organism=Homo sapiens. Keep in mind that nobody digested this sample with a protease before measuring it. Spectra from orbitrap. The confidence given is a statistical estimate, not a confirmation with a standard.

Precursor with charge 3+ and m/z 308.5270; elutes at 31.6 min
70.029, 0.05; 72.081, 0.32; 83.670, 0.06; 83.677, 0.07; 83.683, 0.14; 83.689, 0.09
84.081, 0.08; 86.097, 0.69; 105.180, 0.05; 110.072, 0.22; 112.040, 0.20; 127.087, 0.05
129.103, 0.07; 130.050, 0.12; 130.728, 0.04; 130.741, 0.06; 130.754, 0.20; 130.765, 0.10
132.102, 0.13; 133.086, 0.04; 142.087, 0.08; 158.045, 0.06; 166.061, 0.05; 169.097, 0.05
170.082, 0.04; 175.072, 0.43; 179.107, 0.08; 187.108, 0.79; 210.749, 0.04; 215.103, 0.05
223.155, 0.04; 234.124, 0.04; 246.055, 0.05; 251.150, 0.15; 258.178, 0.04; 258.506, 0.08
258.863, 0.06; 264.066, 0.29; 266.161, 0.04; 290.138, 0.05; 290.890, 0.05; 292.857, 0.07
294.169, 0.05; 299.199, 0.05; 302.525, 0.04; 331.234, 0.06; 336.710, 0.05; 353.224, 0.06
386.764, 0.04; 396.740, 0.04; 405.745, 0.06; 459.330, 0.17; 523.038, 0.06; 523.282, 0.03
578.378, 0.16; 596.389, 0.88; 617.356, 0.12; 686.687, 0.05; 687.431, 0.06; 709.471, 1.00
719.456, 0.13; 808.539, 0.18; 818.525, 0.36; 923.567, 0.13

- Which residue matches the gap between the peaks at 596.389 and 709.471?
  The spacing comes out at 113.082. That corresponds to leucine or isoleucine (L/I), residue mass 113.084.

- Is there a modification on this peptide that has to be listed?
  None to report.

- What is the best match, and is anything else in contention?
  DVLHKKAL (prob. 99%)

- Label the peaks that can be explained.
  72.081 imm(V), 84.081 imm(K-NH3), 86.097 imm(L/I), 110.072 imm(H), 132.102 y1, 187.108 a2, 215.103 b2, 223.155 internal LH-CO, 251.150 internal LH, 266.161 internal HK, 302.525 p-H2O(3+), 331.234 y3, 396.740 b7(2+), 459.330 y4, 596.389 y5, 709.471 y6, 808.539 y7, 923.567 p

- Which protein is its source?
  Dexamethasone-induced Ras-related protein 1 (RASD1, Q9Y272), residues 215 to 222.